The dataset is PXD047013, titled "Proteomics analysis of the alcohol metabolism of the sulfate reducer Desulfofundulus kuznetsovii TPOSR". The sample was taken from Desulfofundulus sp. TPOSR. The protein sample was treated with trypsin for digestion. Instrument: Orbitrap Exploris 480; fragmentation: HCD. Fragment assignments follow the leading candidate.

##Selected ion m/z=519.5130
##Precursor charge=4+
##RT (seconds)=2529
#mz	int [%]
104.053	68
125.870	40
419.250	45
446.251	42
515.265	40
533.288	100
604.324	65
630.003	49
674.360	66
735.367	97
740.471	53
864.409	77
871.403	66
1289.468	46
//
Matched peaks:
- 419.250: y3
- 533.288: y4
- 604.324: y5
- 735.367: y6
- 864.409: y7
- 871.403: b9
- 104.053: immonium M
Leading candidate: AGNKGWDAAVGAIEMANLMR [good, 90%]
PTMs: none; Precursor error: +6.8 ppm; Backbone bonds with an ion: 6 of 19; Protein: 6,7-dimethyl-8-ribityllumazine synthase (ribH, A0A1M6KFX8); Protein positions: 133-152; Residues whose order the peaks leave open: A1-A9, V10-I13, L18-R20